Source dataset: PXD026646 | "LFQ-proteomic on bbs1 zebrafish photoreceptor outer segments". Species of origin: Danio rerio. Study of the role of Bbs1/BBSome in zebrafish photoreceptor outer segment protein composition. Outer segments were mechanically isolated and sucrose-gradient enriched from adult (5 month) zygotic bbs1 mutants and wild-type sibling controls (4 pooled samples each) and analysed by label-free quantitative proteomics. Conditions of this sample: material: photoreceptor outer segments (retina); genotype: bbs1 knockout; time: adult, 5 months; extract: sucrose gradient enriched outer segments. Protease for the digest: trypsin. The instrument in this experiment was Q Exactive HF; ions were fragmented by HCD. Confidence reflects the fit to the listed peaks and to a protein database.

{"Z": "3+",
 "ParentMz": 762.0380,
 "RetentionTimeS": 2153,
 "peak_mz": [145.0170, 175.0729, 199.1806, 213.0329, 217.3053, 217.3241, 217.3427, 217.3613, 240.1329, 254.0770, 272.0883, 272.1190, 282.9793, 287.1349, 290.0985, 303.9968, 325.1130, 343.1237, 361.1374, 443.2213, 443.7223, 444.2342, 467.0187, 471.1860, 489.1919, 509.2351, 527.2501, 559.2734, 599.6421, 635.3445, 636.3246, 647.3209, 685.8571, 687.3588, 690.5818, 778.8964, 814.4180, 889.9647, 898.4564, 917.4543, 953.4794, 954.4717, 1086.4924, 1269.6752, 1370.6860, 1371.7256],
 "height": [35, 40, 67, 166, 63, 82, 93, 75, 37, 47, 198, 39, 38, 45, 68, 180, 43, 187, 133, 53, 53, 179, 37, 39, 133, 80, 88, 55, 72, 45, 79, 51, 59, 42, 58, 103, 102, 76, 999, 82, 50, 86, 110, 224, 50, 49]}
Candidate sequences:
1) DSSAQPAAGETPAAITEKPEGEK (prob. 90%)
Mods: none; Formula: C95H154N26O39; Mass error: +2.4 ppm; Share of listed intensity explained: 58%
Identified fragments: 559.2734 -> y5, 687.3588 -> y6, 917.4543 -> y8, 1269.6752 -> y12, 635.3445 -> y12^2, 685.8571 -> y13^2, 778.8964 -> y15^2, 814.4180 -> y16^2, 898.4564 -> y18^2, 290.0985 -> b3, 361.1374 -> b4, 489.1919 -> b5, 953.4794 -> y19-18^2, 272.0883 -> b3-18, 343.1237 -> b4-18, 471.1860 -> b5-18, 175.0729 -> a2, 240.1329 -> internal-PAA, 287.1349 -> internal-SAQ, 527.2501 -> internal-PAAGET